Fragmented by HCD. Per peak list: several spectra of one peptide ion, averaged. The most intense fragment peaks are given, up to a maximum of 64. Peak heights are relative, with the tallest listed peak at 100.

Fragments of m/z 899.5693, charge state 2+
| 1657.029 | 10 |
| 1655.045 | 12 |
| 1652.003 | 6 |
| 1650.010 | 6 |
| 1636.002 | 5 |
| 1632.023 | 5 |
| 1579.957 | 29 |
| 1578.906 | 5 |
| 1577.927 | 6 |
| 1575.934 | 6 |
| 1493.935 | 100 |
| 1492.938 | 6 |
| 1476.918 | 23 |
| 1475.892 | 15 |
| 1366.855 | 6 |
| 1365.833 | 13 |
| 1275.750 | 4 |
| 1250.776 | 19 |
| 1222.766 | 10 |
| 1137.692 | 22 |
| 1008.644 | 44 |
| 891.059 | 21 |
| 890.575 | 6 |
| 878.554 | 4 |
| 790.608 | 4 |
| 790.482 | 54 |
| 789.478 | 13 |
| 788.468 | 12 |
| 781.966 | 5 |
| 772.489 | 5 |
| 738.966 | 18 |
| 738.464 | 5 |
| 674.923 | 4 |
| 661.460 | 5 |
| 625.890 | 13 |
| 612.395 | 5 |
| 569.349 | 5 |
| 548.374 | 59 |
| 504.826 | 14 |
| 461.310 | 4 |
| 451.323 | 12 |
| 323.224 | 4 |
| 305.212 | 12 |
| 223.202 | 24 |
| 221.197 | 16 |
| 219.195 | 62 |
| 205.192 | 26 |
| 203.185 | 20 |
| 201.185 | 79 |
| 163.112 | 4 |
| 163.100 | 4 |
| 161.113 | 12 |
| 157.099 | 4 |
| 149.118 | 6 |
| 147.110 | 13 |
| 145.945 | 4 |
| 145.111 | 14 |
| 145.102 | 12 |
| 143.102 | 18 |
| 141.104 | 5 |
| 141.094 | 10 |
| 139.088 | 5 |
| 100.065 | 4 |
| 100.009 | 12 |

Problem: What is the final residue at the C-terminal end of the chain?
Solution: Lysine (K)

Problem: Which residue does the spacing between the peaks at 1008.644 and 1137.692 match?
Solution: With a residue mass of 129.043, glutamate (E) matches the gap of 129.048.

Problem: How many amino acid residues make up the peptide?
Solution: 7 residues long.

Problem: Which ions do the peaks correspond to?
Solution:
- 305.212: whole tag
- 451.323: y1
- 461.310: b1
- 548.374: y2
- 569.349: b4 2+
- 625.890: b5 2+
- 661.460: y3
- 772.489: y4-H2O
- 890.575: prec-H2O 2+
- 891.059: prec-NH3 2+
- 1008.644: b3
- 1137.692: b4
- 1222.766: a5
- 1250.776: b5

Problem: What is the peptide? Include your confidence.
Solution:
- [+304.2054]-RK[+304.2054]DELPK[+304.2054] - secure

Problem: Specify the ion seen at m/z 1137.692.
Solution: m/z 1137.692, ion b4, the first 4 residues (RKDE), charge 1+.

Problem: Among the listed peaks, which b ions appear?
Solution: b1, b3, b4 and b5.

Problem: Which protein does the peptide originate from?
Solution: Small ribosomal subunit protein uS8 (rpsH, P0A7W7), residues 88 to 94.